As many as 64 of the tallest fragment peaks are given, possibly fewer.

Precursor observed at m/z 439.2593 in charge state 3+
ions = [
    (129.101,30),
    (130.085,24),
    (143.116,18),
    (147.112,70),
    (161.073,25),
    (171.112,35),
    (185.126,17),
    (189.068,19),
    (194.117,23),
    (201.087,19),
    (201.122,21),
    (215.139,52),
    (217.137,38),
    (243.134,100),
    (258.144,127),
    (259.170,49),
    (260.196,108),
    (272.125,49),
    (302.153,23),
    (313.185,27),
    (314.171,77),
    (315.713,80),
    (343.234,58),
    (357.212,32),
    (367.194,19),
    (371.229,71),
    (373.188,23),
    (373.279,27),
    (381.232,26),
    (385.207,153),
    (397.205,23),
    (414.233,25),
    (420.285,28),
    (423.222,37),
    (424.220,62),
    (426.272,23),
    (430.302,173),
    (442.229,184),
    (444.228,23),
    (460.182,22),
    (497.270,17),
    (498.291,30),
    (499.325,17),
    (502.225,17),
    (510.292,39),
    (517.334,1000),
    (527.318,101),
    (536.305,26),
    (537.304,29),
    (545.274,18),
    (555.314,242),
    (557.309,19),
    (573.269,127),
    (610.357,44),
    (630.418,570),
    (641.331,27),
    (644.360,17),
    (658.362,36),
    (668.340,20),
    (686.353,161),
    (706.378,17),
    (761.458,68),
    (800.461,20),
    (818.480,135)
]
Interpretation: IEAALGMISGLIK (prob. 99%)
Modified residues: none
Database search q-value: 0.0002
Protein's organism: Schizosaccharomyces pombe
Explained peaks:
517.334: y5
630.418: y6
555.314: b6
430.302: y4
686.353: b7
385.207: b4
818.480: y8
258.144: int. ISG
260.196: y2
527.318: a6
243.134: b2
315.713: y6 2+
314.171: b3
371.229: int. ISGL
147.112: y1
761.458: y7
215.139: a2
259.170: y5 2+
272.125: int. EAA
658.362: a7
171.112: int. LG
357.212: a4
129.101: y1-H2O
498.291: b5
537.304: b6-H2O
313.185: int. AALG
373.279: y3
381.232: y7 2+
161.073: int. GM-CO
130.085: y1-NH3
373.188: int. ALGM
302.153: int. LGM
201.122: int. IS
800.461: y8-H2O
668.340: b7-H2O
367.194: b4-H2O
201.087: int. EA
189.068: int. GM
143.116: int. LG-CO
185.126: int. AL
499.325: y5-H2O

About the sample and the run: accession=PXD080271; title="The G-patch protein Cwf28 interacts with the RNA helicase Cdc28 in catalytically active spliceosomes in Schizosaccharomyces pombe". The specimen is from Schizosaccharomyces pombe. The study asks which proteins associate with the essential fission yeast G-patch protein Cwf28, to place it within the spliceosome. Native Cwf28-containing complexes were isolated by tandem affinity purification from a TAP-tagged strain and identified by LC-MS/MS. Two biological replicates were each measured in technical duplicate, with no control pulldown. The sample: strain: h- cwf28-TAP::KanMX4; genotype: Cwf28 C-terminally TAP-tagged; material: tandem affinity purification eluate from cells; treatment: bait: Cwf28-TAP; medium: YE + 5S, 32 °C; extract: tandem affinity purification, tryptic digest. Protease for the digest: trypsin. These are HCD spectra acquired on LTQ Orbitrap Elite.